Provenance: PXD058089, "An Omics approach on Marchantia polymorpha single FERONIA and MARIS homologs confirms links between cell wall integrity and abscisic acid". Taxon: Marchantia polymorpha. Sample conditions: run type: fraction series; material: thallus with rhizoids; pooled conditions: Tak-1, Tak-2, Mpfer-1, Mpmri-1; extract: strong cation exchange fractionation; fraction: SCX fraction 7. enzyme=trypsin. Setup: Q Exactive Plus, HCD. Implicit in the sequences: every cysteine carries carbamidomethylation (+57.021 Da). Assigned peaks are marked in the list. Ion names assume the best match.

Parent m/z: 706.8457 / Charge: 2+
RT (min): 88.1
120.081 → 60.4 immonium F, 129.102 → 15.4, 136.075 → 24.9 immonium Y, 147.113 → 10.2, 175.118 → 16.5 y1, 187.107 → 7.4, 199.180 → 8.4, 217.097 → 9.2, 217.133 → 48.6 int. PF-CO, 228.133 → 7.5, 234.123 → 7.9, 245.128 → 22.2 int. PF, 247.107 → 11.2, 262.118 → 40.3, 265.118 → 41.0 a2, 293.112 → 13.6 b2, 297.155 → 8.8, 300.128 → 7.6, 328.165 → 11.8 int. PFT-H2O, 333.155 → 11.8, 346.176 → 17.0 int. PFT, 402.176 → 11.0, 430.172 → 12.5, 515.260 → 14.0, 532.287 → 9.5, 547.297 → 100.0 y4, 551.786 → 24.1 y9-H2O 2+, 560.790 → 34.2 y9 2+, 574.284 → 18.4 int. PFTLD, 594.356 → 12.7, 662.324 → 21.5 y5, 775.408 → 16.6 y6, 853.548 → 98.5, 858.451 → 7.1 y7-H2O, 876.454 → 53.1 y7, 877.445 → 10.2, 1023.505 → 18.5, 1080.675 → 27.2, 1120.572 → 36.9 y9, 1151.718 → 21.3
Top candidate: EYPFTLDPFQR
Conf.: 0.99
PTMs: none
Monoisotopic mass: 1411.6772 Da
Mass error: -0.3 ppm
Share of listed intensity explained: 60%
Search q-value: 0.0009
Protein: Uncharacterized protein (AXG93_4123s1120, A0A176WJL1)
Protein's organism: Marchantia polymorpha
Stretches of unproven order: E1-Y2, P3-F4, P8-Q10